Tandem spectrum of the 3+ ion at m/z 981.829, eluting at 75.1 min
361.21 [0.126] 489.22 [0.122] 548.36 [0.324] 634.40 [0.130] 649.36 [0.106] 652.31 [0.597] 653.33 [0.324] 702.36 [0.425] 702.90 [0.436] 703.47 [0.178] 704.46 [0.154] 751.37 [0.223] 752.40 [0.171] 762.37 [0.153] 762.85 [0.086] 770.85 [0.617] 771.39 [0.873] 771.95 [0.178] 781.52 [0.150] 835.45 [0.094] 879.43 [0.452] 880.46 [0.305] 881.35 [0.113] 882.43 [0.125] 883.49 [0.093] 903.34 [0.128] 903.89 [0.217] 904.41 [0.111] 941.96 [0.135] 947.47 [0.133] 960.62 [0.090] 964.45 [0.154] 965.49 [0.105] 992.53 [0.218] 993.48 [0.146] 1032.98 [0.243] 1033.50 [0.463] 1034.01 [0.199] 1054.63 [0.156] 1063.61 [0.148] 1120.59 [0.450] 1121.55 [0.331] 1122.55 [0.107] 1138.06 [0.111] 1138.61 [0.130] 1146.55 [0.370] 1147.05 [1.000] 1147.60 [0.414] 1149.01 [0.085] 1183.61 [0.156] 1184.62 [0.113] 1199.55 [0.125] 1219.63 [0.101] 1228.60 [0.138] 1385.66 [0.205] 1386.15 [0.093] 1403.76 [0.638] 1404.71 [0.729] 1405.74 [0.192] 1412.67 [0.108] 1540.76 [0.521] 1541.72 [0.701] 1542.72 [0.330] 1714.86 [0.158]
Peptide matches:
1) [TMTpro]-SEIFTTAEDNQPSVQIQVYQGER [firm]
Modified residues: a TMTpro tag on the N-terminus; Chemical formula: C121[13C]7H200N32[15N]2O45; Protein match: Chaperone protein DnaK (dnaK, A0ABY3WRG9); Location: 399-421; Species: Streptomyces formicae; Observed mass: 2942.465 Da; Residues the ladder does not order: S1-I3, T6-A7, D9-N10, P12-S13, G21-R23
Peaks accounted for: [(1147.05, "b18^2"), (1403.76, "y12"), (770.85, "b11^2"), (652.31, "y5"), (1540.76, "b11"), (1033.50, "b16^2"), (879.43, "y7"), (1120.59, "y9"), (702.36, "y12^2"), (1121.55, "y9 isotope"), (653.33, "y5 isotope"), (880.46, "y7 isotope"), (751.37, "y6"), (992.53, "y8"), (1385.66, "b22^2 or y12-18"), (1054.63, "b7"), (1183.61, "b8"), (781.52, "b4"), (993.48, "y8 isotope"), (1228.60, "b19^2"), (634.40, "b3"), (361.21, "y3"), (882.43, "b5"), (489.22, "y4"), (1184.62, "b8 isotope"), (1412.67, "b10"), (1219.63, "y10")]

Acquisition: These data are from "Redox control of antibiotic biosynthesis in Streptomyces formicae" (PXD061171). This one is from Streptomyces formicae. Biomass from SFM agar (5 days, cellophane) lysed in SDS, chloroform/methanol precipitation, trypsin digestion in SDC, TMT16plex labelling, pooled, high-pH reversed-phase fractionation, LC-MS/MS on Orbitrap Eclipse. Sample details: material: whole-cell biomass; medium: SFM agar; time: 5 days growth. Peptides were produced with trypsin as the protease. MS instrument: Orbitrap Eclipse | fragmentation: CID. Fragment masses are of low resolution, good to about 0.5 m/z.